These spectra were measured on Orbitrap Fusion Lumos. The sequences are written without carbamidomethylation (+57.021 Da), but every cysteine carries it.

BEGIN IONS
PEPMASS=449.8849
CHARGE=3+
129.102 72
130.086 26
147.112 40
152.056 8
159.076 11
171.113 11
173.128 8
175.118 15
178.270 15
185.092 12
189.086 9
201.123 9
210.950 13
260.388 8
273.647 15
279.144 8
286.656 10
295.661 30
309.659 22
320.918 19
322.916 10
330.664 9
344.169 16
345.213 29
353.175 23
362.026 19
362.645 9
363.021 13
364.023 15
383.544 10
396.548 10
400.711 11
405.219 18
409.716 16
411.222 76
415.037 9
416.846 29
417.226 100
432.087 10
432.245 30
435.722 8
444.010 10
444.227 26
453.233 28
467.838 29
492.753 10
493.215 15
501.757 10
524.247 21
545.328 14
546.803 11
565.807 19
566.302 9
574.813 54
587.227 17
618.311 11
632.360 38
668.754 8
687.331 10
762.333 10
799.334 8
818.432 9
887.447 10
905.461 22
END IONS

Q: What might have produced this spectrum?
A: TGS(+79.97)RPHSISPTK
Confidence: 98%

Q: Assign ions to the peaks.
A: 147.112: y1+ | 345.213: y3+ | 432.245: y4+ | 545.328: y5+ | 632.360: y6+ | 159.076: b2+ | 129.102: y1-H2O+ | 130.086: y1-NH3+ | 574.813: y11-H3PO4++ | 618.311: b6-H3PO4+ | 309.659: b6-H3PO4++ | 353.175: b7-H3PO4++ | 818.432: b8-H3PO4+ | 409.716: b8-H3PO4++ | 905.461: b9-H3PO4+ | 453.233: b9-H3PO4++ | 493.215: b9-H2O++ | 501.757: b10-H3PO4++ | 417.226: p-H3PO4+++ | 173.128: int SI-CO | 185.092: int SP | 201.123: int SI

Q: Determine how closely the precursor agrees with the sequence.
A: By calculation the m/z is 449.8854, which means an error of -1.1 ppm.

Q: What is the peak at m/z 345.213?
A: The peak at m/z 345.213 is y3+: the last 3 residues (PTK), charge 1+.

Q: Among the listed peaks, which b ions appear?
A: b2.

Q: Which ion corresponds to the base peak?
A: The identity of the m/z 417.226 peak is p-H3PO4+++: the whole peptide after loss of phosphoric acid.